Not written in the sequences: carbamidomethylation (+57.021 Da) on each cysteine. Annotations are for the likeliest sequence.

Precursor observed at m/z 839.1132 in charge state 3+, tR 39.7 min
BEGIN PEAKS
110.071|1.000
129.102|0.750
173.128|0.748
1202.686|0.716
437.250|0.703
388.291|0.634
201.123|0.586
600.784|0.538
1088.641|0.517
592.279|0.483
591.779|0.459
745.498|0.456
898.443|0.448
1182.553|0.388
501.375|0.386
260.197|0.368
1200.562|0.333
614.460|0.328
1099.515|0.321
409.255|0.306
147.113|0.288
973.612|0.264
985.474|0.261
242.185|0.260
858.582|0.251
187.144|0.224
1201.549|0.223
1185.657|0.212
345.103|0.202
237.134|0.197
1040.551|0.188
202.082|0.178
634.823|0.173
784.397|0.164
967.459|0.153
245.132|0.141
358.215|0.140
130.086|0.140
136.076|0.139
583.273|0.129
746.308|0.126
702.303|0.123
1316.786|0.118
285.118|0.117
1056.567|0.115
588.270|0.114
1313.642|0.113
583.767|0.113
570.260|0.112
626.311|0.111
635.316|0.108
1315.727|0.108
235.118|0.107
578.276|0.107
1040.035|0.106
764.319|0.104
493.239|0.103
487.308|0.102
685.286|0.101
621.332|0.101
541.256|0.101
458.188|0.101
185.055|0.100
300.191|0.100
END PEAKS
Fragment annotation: {"Imm-H": 110.07, "y_1-H2O": 129.10, "y_1-NH3": 130.09, "Imm-Y": 136.08, "y_1": 147.11, "a_2": 173.13, "b_2": 201.12, "internal NS": 202.08, "internal HP": 235.12, "internal VH": 237.13, "y_2-H2O": 242.19, "internal IM": 245.13, "y_2": 260.20, "b_3": 300.19, "internal NN(+0.98)D": 345.10, "internal IML": 358.22, "y_3": 388.29, "a_4": 409.26, "b_4": 437.25, "internal LNN(+0.98)D": 458.19, "y_8++": 487.31, "b_9++": 493.24, "y_4": 501.38, "b_10-H2O++": 541.26, "b_11-H2O++": 591.78, "b_11-H2O++ 13C": 592.28, "b_11++": 600.78, "y_5": 614.46, "b_6": 621.33, "y_6": 745.50, "b_7": 784.40, "y_7": 858.58, "b_8": 898.44, "b_9-H2O": 967.46, "y_8": 973.61, "b_9": 985.47, "y_18++": 1040.04, "y_9": 1088.64, "b_10": 1099.52, "b_11-H2O": 1182.55, "y_10-NH3": 1185.66, "b_11": 1200.56, "y_10": 1202.69, "b_12": 1313.64}
Possible peptides:
- SIVHPSYNSNTLNN(+0.98)DIMLIKLK [98%]
PTMs: deamidation on N14
Theoretical neutral mass: 2514.3152 Da
Precursor error: +1.0 ppm
Intensity explained: 85%
Taxon: Bos taurus
Residues whose order the peaks leave open: S1-I2, P5-S6

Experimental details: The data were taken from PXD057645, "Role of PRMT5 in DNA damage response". Taxon: Homo sapiens. Conditions of this sample: treatment: untreated. Protease for the digest: trypsin. The peptide ions were fragmented by HCD; the mass spectrometer was Orbitrap Exploris 240.